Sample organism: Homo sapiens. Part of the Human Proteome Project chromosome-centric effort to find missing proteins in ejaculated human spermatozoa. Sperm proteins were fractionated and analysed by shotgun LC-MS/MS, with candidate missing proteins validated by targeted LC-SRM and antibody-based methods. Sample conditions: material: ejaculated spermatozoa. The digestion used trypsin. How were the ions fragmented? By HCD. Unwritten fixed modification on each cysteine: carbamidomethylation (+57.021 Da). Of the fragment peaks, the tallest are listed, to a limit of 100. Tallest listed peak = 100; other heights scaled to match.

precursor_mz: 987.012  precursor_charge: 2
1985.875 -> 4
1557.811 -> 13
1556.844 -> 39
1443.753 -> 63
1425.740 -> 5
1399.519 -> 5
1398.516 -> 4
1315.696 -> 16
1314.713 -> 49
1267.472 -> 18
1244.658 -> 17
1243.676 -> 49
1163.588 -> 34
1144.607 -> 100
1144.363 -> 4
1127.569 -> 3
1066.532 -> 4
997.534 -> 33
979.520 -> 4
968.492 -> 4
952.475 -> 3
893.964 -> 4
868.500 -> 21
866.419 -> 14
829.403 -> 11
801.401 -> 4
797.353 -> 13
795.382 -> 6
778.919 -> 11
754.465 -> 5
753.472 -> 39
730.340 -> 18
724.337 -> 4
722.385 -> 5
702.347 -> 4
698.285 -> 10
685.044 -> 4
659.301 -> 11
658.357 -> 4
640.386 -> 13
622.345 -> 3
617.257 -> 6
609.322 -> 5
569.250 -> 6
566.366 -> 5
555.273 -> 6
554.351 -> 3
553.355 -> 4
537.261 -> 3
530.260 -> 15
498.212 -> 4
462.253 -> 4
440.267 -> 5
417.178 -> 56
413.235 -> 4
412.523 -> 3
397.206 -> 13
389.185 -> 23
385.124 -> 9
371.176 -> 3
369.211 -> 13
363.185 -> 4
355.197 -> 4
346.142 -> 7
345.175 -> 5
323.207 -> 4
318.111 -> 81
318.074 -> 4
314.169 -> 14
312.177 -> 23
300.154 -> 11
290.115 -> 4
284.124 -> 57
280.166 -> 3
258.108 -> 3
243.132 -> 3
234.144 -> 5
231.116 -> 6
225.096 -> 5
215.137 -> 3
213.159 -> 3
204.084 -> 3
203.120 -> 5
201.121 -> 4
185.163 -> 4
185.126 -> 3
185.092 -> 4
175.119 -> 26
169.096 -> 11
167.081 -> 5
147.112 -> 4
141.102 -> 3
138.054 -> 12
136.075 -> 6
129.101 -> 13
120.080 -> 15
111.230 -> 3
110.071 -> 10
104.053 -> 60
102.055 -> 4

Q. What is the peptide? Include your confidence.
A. ADMVIEAVFEDLSLKHR
ID confidence: secure

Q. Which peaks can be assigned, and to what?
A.
y9 1144.607
b3 318.111
y12 1443.753
M immonium 104.053
b4 417.178
y10 1243.676
y11 1314.713
y13 1556.844
y6 753.472
y8 997.534
y1 175.119
y2 312.177
a4 389.185
y7 868.500
b7 730.340
F immonium 120.080
b5 530.260
internal-IEA 314.169
y5 640.386
b8 829.403
b6 659.301
internal-EAV 300.154
y13(2+) 778.919
H immonium 110.071
internal-DMV 346.142
internal-MV 231.116
internal-MV-CO 203.120
y12(2+) 722.385
y3 440.267
y12-H2O 1425.740
y15(2+) 893.964
E immonium 102.055
a3 290.115
a7 702.347
internal-VIEA 413.235
internal-VI-CO 185.163
internal-LS 201.121
y8-H2O 979.520
y4 553.355
y10(2+) 622.345
y9-NH3 1127.569
internal-IE 243.132
internal-VI 213.159
internal-IE-CO 215.137

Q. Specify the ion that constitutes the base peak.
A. The m/z 1144.607 peak is y9, meaning the last 9 residues (FEDLSLKHR), charge 1+.